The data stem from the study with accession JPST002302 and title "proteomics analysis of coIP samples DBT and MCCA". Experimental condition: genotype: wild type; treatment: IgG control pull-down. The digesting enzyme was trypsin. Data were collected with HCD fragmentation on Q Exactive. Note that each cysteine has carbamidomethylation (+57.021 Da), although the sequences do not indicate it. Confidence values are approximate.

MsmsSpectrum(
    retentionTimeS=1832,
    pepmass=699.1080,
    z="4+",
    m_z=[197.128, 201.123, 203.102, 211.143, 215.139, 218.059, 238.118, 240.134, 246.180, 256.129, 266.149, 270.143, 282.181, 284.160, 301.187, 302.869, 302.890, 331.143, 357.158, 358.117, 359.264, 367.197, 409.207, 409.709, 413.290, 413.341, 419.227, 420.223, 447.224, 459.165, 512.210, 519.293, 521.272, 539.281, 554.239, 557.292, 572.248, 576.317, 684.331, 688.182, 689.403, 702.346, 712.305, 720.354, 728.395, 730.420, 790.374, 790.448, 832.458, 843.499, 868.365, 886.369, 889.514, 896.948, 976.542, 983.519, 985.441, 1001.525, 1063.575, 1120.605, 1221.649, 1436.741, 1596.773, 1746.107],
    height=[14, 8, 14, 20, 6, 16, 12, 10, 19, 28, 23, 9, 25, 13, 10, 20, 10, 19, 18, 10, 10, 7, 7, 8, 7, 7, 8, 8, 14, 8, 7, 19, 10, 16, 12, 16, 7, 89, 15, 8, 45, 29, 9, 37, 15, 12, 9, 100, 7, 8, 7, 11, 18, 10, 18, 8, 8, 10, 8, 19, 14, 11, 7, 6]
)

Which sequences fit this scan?
TTAPSVYPLAPVCGGTTGSSVTLGCLVK (0.99)

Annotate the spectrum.
int. PV (197.128), int. VT (201.123), b2 (203.102), int. PL (211.143), int. TL (215.139), int. CG (218.059), y2 (246.180), b3-H2O (256.129), int. PSV-H2O (266.149), int. TAP (270.143), int. PLA (282.181), int. PSV (284.160), int. LGC (331.143), int. PVC (357.158), y3 (359.264), int. PSVY (447.224), y4 (519.293), b6-H2O (539.281), b6 (557.292), int. PVCGGT (572.248), y5 (576.317), y6 (689.403), b7-H2O (702.346), b7 (720.354), y16-NH3(2+) (790.374), y7 (790.448), y8 (889.514), y18(2+) (896.948), y9 (976.542), b10-H2O (983.519), b10 (1001.525), y10 (1063.575), y11 (1120.605), y12 (1221.649), y15 (1436.741), y16 (1596.773)